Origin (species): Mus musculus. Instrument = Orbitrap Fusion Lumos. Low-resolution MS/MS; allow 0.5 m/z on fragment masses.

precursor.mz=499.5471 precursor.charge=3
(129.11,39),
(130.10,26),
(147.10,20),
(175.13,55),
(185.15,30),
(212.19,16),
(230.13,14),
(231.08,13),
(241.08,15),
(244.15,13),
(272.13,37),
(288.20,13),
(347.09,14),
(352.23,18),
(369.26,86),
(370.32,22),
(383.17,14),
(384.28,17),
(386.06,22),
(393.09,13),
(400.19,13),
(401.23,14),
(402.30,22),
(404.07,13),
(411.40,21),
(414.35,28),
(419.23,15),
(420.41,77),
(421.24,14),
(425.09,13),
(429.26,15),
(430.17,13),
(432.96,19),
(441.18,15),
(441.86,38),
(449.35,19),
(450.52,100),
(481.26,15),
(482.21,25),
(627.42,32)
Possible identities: not identified
Measured neutral mass: 1495.619 Da